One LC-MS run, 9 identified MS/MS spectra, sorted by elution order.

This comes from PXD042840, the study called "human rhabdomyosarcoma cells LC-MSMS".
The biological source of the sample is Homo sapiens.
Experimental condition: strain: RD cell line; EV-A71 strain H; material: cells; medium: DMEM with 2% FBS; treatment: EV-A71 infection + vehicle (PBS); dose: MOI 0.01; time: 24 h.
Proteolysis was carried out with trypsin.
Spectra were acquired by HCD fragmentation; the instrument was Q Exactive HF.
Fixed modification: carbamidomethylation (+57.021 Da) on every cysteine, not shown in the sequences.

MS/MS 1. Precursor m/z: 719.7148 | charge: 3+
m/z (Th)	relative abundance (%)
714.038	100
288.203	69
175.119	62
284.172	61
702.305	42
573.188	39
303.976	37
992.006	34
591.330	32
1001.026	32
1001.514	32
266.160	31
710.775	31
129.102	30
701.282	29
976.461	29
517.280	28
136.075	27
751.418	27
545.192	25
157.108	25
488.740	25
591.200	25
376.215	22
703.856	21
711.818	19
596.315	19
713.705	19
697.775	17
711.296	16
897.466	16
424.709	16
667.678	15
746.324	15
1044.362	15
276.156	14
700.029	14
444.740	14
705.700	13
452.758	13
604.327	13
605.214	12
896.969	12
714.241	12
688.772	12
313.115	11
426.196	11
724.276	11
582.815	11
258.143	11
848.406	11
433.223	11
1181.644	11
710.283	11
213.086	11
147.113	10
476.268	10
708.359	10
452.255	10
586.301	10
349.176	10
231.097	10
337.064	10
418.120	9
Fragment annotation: 157.11: y1-H2O; 175.12: y1; 276.16: b2-H2O; 376.22: y6 2+; 424.71: b8 2+; 444.74: y7 2+; 488.74: b9 2+; 582.82: y10-NH3 2+; 591.33: y10 2+; 667.68: y18 3+; 703.86: b13 2+; 713.71: precursor-H2O 3+; 714.04: precursor-NH3 3+; 751.42: y6; 848.41: b8; 896.97: y16 2+; 897.47: y16 2+ isotope; 976.46: b9; 992.01: b18 2+; 1001.03: y18 2+; 1181.64: y10
Peptide: RHAPSGNQQPPVHPPRPER (very likely)
Share of listed intensity explained: 39% | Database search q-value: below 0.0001 | Protein match: Uncharacterized protein CXorf49 (CXorf49, A8MYA2) | Protein positions: 456-474 | Residues the ladder does not order: H2-A3, P4-Q8, P10-V12, P14-E18

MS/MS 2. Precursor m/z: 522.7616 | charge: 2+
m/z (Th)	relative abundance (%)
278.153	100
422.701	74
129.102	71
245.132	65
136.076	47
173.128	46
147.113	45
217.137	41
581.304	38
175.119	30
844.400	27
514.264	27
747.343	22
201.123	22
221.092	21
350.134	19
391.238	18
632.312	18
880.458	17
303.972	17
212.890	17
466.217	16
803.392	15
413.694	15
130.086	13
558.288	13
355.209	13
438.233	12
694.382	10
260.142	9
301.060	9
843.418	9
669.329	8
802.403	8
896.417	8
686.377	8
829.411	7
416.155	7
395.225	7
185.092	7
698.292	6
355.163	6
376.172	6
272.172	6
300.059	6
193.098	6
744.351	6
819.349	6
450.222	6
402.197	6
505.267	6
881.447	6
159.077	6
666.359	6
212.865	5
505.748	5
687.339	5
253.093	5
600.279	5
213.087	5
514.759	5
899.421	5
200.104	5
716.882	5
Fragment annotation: 129.10: y1-H2O; 130.09: y1-NH3; 147.11: y1; 173.13: a2; 201.12: b2; 413.69: y8-H2O 2+; 422.70: y8 2+; 438.23: y4; 466.22: y9 2+; 632.31: y6; 747.34: y7; 844.40: y8
Peptide: LSPDGHFGSK (near certain)
Share of listed intensity explained: 34% | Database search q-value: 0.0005 | Protein match: Nuclear protein localization protein 4 homolog (NPLOC4, Q8TAT6) | Protein positions: 357-366 | Residues the ladder does not order: G5-H6, F7-S9

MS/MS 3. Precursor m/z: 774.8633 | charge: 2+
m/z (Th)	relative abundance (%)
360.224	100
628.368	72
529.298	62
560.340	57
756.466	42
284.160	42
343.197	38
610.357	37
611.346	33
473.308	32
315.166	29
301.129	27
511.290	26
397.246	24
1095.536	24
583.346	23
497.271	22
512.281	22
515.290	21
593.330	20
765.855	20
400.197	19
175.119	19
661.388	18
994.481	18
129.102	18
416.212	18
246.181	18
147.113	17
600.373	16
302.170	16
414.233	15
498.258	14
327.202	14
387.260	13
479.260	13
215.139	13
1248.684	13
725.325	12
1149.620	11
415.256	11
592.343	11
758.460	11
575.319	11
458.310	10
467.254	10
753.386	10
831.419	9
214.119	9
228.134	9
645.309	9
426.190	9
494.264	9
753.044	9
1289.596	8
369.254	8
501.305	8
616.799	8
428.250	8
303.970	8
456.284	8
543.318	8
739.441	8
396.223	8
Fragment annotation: 175.12: y1; 416.21: y7 2+; 458.31: y4; 616.80: y10 2+; 645.31: y11 2+; 725.33: y12 2+; 765.86: precursor-H2O 2+; 831.42: y7; 994.48: y8; 1095.54: y9; 1289.60: y11
Peptide: VCGHTYEEDAIVR (very likely)
Share of listed intensity explained: 12% | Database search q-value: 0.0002 | Protein match: E3 SUMO-protein ligase NSE2 (NSMCE2, Q96MF7) | Protein positions: 184-196 | Residues the ladder does not order: E7-D9, A10-V12

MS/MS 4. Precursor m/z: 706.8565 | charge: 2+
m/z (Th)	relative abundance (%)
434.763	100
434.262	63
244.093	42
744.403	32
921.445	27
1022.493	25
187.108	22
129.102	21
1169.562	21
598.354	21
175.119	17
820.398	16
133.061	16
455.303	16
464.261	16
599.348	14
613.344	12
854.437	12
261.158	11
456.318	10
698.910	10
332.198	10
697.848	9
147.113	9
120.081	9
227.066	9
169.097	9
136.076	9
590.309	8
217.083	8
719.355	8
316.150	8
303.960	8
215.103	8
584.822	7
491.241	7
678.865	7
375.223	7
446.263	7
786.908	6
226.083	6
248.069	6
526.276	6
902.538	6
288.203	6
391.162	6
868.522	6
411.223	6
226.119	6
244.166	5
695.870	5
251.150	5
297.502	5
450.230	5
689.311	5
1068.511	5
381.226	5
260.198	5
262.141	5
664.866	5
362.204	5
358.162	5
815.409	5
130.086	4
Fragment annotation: 129.10: y1-H2O; 130.09: y1-NH3; 147.11: y1; 187.11: y2-NH3; 217.08: a2; 227.07: b2-H2O; 261.16: y3; 362.20: y4; 584.82: y12 2+; 697.85: precursor-H2O 2+; 902.54: y10
Peptide: EDHEGLGISITGGK (very likely)
Share of listed intensity explained: 14% | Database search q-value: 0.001 | Protein match: Golgi-associated PDZ and coiled-coil motif-containing protein (GOPC, Q9HD26) | Protein positions: 294-307 | Residues the ladder does not order: E1-D2, H3-E4, G5-I10
Further peaks fit a co-eluting peptide: DQFTTTEVNMAR, charge 2, m/z 706.83; its peaks: 175.12: y1; 244.09: b2; 391.16: b3; 491.24: y4; 590.31: y5; 719.36: y6; 820.40: y7; 921.45: y8; 1022.49: y9; 1169.56: y10

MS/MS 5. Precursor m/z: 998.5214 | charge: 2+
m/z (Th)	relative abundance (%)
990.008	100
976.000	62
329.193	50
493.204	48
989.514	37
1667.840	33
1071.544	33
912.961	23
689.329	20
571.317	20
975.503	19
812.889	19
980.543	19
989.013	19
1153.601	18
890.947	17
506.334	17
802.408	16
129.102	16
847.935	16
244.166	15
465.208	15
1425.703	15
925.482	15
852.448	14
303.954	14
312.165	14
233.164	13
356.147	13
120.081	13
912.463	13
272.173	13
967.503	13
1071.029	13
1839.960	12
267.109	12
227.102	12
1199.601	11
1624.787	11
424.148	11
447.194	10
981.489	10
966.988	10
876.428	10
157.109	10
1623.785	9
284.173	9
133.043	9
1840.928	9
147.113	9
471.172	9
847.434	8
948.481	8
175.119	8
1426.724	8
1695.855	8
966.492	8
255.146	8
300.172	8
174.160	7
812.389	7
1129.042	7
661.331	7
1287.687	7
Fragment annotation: 157.11: y1-H2O; 175.12: y1; 255.15: y2-NH3; 272.17: y2; 312.17: y3-NH3; 329.19: y3; 571.32: y5; 925.48: y8; 989.51: precursor-H2O 2+; 990.01: precursor-NH3 2+; 1071.54: b9; 1199.60: b10; 1425.70: b12; 1667.84: b14
Peptide: RWQLSVATEQPELEGPR (very likely)
Share of listed intensity explained: 34% | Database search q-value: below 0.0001 | Protein match: Nucleolar RNA helicase 2 (DDX21, Q9NR30) | Protein positions: 702-718 | Residues the ladder does not order: R1-E9, P11-E12, L13-E14

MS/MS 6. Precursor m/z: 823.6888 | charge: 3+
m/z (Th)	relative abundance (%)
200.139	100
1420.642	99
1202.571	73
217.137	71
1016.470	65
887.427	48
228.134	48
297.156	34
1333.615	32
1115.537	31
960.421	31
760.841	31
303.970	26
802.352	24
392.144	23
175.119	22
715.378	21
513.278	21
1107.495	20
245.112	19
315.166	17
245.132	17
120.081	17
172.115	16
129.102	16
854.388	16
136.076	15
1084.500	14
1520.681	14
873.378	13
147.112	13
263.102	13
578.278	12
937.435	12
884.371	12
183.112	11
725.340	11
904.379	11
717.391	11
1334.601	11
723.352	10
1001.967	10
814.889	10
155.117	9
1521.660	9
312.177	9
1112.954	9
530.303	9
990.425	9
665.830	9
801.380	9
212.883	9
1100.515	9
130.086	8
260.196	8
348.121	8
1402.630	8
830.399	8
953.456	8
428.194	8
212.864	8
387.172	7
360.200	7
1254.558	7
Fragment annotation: 120.08: immonium F; 136.08: immonium Y; 175.12: y1; 217.14: a2; 245.13: b2; 312.18: y2; 578.28: y4; 725.34: y5; 760.84: y11 2+; 854.39: y6; 953.46: y7; 1100.52: y8; 1112.95: y18 2+; 1520.68: y11
Peptide: MIMDTAGNDPYCFVEFHEHR (very likely)
Share of listed intensity explained: 20% | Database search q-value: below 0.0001 | Protein match: Cytotoxic granule associated RNA binding protein TIA1 (TIA1, P31483) | Protein positions: 38-57 | Residues the ladder does not order: M1-I2, M3-D9, P10-C12, H17-E18

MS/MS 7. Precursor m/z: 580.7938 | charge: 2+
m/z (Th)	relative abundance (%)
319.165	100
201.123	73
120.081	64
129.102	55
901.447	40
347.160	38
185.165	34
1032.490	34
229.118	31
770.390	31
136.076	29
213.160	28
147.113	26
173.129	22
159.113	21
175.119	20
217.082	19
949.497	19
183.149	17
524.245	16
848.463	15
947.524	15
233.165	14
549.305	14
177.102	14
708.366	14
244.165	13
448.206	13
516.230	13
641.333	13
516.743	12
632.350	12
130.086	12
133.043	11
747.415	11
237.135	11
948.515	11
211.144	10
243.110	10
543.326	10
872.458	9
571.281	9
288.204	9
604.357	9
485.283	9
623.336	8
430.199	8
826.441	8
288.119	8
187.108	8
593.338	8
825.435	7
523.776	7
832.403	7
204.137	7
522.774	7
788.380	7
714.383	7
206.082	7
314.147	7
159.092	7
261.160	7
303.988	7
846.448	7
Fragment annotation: 120.08: immonium F; 175.12: y1; 288.20: y2; 516.74: y8 2+; 623.34: y5; 770.39: y6; 901.45: y7; 1032.49: y8
Peptide: KMMFMGFIR (near certain)
Share of listed intensity explained: 19% | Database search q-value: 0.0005 | Protein match: Peroxiredoxin-like 2A (PRXL2A, Q9BRX8) | Protein positions: 147-155 | Residues the ladder does not order: M5-F7

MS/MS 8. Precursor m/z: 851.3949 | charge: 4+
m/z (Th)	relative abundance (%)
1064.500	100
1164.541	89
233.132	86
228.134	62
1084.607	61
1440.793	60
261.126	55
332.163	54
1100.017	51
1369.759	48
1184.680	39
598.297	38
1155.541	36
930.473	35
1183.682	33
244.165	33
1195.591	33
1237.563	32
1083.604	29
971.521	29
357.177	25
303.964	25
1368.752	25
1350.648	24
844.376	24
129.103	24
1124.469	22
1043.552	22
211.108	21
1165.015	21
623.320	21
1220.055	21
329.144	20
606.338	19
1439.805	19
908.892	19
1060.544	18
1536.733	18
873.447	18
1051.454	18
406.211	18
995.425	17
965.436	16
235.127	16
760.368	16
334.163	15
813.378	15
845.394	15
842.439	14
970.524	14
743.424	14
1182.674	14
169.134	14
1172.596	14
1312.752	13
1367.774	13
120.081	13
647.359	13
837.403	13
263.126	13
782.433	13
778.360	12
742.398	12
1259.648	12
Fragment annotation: 120.08: immonium F; 129.10: y1-H2O; 406.21: y3; 598.30: y10 2+; 647.36: y5; 760.37: b7; 844.38: y14 2+; 873.45: b8; 908.89: y15 2+; 930.47: b9; 965.44: y16 2+; 1043.55: b10; 1051.45: y18 2+; 1172.60: b11; 1195.59: y10
Peptide: KVTGNEMLGLEEGDLEDDFDPAQHDQLMQK (very likely)
Share of listed intensity explained: 18% | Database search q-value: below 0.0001 | Protein match: Protein KRI1 homolog (KRI1, Q8N9T8) | Protein positions: 370-399 | Residues the ladder does not order: K1-M7, G13-D14, D17-D20, P21-D25, Q26-L27, M28-K30

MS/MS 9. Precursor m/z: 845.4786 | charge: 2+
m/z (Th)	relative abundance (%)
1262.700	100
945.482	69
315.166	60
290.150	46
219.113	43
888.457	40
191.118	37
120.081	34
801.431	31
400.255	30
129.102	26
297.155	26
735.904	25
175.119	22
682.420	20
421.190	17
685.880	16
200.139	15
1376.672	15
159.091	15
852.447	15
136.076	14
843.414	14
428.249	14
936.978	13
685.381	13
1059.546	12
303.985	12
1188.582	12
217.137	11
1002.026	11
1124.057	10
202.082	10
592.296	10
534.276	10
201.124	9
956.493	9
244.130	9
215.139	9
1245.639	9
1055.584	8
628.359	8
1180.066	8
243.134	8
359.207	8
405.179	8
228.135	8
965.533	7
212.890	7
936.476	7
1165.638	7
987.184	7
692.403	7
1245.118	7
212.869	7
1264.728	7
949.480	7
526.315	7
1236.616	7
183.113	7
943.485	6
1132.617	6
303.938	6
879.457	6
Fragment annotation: 120.08: immonium F; 129.10: y1-H2O; 183.11: b2-H2O; 201.12: b2; 297.16: b3-H2O; 315.17: b3; 400.26: a4; 428.25: b4; 592.30: y6; 852.45: y8; 965.53: y9; 1165.64: y11; 1262.70: y12
Peptide: ISNIPSLIFLDATTGK (very likely)
Share of listed intensity explained: 32% | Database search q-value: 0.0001 | Protein match: Nucleoredoxin (NXN, Q6DKJ4) | Protein positions: 129-144 | Residues the ladder does not order: I1-S2, S6-L7, F9-L10, D11-K16